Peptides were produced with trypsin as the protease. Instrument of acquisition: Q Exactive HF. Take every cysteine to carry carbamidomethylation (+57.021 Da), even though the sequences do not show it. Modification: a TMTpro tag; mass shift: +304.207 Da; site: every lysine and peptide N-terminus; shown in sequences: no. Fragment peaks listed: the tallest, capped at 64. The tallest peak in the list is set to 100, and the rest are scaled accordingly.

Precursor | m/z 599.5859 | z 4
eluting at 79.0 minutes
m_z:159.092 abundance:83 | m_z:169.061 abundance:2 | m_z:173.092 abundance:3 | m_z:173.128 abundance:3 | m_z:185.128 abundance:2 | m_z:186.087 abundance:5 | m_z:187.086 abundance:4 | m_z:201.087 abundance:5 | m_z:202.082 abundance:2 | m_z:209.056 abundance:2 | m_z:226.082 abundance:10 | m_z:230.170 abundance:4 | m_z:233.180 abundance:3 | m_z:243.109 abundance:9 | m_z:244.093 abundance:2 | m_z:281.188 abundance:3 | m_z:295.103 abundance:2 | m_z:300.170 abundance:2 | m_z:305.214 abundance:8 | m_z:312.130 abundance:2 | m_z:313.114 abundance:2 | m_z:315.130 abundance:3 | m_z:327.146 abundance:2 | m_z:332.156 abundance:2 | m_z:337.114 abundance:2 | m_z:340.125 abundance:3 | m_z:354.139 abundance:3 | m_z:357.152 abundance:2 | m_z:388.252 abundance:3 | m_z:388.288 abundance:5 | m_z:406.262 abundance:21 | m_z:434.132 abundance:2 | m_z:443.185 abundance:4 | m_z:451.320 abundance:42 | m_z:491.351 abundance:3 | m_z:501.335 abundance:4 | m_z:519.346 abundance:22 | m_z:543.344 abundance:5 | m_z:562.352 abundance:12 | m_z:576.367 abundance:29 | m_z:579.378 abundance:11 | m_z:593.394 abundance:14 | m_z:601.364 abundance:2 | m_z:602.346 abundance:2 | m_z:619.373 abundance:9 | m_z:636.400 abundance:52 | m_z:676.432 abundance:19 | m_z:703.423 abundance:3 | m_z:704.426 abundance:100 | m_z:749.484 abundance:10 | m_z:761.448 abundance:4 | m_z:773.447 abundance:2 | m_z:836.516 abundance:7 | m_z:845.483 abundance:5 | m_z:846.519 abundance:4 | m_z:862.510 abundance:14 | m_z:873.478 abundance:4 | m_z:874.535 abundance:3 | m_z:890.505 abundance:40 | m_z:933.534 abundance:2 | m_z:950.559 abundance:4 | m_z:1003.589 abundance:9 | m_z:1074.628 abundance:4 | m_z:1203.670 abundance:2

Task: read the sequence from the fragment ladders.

Charge 4+ and m/z 599.5859 put the neutral mass of the precursor at 2394.314 Da.

In the y series, reading runs from the C-terminus and begins at water plus a proton (19.018):
y1 451.320: +432.302 = K(+304.21)
y2 579.378: +128.058 = Q
y3 636.400: +57.022 = G
y4 749.484: +113.084 = L/I
y5 836.516: +87.032 = S
y6 950.559: +114.043 = N
From the last y ion to the whole peptide (MH+): 1444.76 = an unresolved gap

Reading from the N-terminal end, the b series starts at a proton (1.007):
b1 406.262: +405.255 = T with the terminal +304.21
b2 519.346: +113.084 = L/I
b3 576.367: +57.021 = G
b4 704.426: +128.059 = Q
b5 890.505: +186.079 = W
b6 1003.589: +113.084 = L/I
b7 1074.628: +71.039 = A
b8 1203.670: +129.042 = E

Between the cleavages of b 1203.670 and y 950.559, by the precursor mass: 242.10 = a gap consistent with N + Q

These steps get as far as TLGQWLAE<242.10>NSLGQK, leaving the gaps open. L stands for leucine or isoleucine, which have the same mass.

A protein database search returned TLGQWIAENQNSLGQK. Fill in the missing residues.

242.10 = NQ (calculated 242.102)
Calculated mass 2394.315 Da; observed 2394.314 Da.

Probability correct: 99%
Peak annotations: 451.320 is y1, 579.378 is y2, 636.400 is y3, 749.484 is y4, 836.516 is y5, 950.559 is y6, 406.262 is b1, 519.346 is b2, 576.367 is b3, 704.426 is b4, 890.505 is b5, 1003.589 is b6, 1074.628 is b7, 1203.670 is b8, 562.352 is y2-NH3, 619.373 is y3-NH3, 933.534 is y6-NH3, 501.335 is b2-H2O, 873.478 is b5-NH3, 491.351 is a2, 676.432 is a4, 862.510 is a5, 173.092 is int. AE-CO, 185.128 is int. IA, 186.087 is int. GQ, 201.087 is int. AE, 202.082 is int. NS, 226.082 is int. EN-H2O, 243.109 is int. NQ, 244.093 is int. EN, 300.170 is int. WI, 315.130 is int. AEN, 357.152 is int. NQN, 159.092 is imm. W, 305.214 is whole tag